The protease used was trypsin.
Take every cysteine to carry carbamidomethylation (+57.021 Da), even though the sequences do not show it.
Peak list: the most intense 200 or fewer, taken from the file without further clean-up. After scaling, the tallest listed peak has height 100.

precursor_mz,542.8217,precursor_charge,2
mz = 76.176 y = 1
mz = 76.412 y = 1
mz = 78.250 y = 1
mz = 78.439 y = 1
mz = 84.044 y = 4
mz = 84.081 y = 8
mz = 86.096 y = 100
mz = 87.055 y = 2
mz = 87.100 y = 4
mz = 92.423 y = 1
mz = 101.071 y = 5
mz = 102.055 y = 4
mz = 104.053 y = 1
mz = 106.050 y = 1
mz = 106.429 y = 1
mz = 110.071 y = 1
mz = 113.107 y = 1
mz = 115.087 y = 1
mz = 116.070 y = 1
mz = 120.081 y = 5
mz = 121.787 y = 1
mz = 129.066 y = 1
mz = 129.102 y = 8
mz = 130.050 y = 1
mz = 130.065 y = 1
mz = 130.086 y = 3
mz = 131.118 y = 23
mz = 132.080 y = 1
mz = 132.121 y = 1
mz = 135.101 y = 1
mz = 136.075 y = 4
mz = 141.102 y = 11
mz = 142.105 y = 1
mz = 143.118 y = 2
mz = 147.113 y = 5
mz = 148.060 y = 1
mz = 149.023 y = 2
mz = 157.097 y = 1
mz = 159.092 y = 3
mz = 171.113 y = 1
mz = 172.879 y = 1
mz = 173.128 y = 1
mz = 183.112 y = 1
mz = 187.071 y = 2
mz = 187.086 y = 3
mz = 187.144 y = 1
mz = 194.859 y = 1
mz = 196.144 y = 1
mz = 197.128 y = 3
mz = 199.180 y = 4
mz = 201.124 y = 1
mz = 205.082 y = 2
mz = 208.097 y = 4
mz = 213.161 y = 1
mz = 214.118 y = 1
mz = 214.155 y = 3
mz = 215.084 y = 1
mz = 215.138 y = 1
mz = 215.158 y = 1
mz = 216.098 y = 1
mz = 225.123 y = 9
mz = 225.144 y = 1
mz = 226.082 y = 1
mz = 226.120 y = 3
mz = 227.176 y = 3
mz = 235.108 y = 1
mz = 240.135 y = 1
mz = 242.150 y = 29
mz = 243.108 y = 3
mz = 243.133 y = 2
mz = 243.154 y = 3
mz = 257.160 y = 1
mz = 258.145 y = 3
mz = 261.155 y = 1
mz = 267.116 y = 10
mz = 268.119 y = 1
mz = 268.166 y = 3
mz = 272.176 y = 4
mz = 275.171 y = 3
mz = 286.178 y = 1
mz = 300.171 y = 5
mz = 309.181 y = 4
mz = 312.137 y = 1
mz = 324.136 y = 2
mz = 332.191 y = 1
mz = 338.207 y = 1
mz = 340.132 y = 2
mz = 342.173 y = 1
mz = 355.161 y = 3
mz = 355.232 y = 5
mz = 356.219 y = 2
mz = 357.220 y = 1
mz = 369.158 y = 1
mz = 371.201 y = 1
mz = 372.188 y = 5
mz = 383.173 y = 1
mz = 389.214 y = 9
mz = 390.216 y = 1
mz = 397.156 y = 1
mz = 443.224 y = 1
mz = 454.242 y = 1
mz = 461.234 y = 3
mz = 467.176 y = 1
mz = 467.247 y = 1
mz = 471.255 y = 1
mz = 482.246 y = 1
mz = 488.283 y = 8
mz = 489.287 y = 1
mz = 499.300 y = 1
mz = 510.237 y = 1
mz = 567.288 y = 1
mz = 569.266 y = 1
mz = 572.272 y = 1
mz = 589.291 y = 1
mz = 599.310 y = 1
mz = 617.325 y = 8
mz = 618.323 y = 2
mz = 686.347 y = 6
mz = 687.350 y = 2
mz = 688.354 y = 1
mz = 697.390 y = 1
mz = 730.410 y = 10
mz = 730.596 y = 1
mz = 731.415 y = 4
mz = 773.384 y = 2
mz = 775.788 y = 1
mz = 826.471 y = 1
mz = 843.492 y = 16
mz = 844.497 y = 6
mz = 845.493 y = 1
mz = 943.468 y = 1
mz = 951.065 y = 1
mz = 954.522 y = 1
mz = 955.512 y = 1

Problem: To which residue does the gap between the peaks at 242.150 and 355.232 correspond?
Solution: Subtraction gives 113.082, which matches the residue mass of leucine or isoleucine (L/I) (113.084).

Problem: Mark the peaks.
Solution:
L/I immonium: 86.096
b2: 242.150
y7: 843.492
y6: 730.410
b2-NH3: 225.123
y3: 389.214
y5: 617.325
y4: 488.283
y1-H2O: 129.102
K-NH3 immonium: 84.081
y7 iso1: 844.497
y1: 147.113
y3-NH3: 372.188
Q immonium: 101.071
b3: 355.232
y6 iso1: 731.415
E-H2O immonium: 84.044
L/I immonium iso1: 87.100
int LL-CO: 199.180
E immonium: 102.055
b2 iso1: 243.154
int LL: 227.176
y1-NH3: 130.086
a2: 214.155
int NQ: 243.108
y2: 275.171
y2-NH3: 258.145
y5 iso1: 618.323
int LE: 243.133
int LLE: 356.219
N immonium: 87.055
b3-NH3: 338.207
y4 iso1: 489.287
y8-NH3: 954.522
y4-NH3: 471.255
y7 iso2: 845.493
y3 iso1: 390.216
y5-H2O: 599.310
y2-H2O: 257.160
y7-NH3: 826.471
int LE-CO: 215.138
int VN: 214.118
a2 iso1: 215.158
int LLE iso1: 357.220
y3-H2O: 371.201

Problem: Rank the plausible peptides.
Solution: LQLLEVNQK (prob. 0.99)

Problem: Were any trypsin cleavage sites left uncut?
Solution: Missed cleavages: none.

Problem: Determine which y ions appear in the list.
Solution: y1, y2, y3, y4, y5, y6 and y7.